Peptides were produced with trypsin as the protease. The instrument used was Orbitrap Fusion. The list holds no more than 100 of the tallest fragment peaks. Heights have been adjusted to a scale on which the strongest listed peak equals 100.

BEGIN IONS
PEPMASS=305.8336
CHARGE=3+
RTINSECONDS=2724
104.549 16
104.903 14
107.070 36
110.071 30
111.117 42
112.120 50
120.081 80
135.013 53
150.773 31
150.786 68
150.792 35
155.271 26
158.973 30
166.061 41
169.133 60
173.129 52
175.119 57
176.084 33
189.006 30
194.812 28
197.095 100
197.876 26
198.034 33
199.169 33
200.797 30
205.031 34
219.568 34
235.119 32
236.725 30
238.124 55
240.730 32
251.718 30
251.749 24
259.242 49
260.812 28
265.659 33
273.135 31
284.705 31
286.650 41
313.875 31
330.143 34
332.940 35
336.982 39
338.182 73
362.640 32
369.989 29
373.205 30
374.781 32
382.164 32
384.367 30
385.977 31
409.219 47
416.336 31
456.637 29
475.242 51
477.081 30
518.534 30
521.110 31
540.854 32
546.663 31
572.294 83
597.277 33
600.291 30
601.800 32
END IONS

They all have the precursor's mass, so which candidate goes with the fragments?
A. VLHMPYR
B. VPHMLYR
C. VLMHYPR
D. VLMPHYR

Answer: D (VLMPHYR).

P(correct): 0.95
Peak identities: 572.294 y(4), 338.182 y(2), 175.119 y(1), 238.124 y(3)++, 475.242 y(3), 286.650 y(4)++, 110.071 immonium H